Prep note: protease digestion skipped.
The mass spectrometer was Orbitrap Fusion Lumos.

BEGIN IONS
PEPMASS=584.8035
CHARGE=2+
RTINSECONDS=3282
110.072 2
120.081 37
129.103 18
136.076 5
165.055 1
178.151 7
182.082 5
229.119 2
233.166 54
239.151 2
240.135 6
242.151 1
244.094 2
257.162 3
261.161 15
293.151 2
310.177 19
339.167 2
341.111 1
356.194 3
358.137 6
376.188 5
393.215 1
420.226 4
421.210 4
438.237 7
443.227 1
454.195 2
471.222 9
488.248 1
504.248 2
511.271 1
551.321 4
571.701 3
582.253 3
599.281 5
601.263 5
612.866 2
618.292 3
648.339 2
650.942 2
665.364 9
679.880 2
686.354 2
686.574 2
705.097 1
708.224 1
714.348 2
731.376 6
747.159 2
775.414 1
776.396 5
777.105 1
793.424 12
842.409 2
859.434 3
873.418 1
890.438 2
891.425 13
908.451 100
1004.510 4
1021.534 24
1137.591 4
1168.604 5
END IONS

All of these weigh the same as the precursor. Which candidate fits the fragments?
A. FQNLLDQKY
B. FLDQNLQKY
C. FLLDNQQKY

Answer: B
Matched b and y ions stand at 7 for A, 15 for B and 9 for C.

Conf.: high
Fragment assignments: 120.081 imm(F), 136.076 imm(Y), 182.082 y1, 229.119 int LD, 233.166 a2, 242.151 int LQ, 244.094 int DQ, 257.162 int QK, 261.161 b2, 293.151 y2-NH3, 310.177 y2, 356.194 int QNL, 358.137 int DQN, 376.188 b3, 420.226 y3-H2O, 421.210 y3-NH3, 438.237 y3, 471.222 int LDQN, 504.248 b4, 511.271 y8 2+, 551.321 y4, 601.263 b5-NH3, 618.292 b5, 648.339 y5-NH3, 665.364 y5, 714.348 b6-NH3, 731.376 b6, 776.396 y6-NH3, 793.424 y6, 842.409 b7-NH3, 859.434 b7, 890.438 y7-H2O, 891.425 y7-NH3, 908.451 y7, 1004.510 y8-NH3, 1021.534 y8, 1168.604 p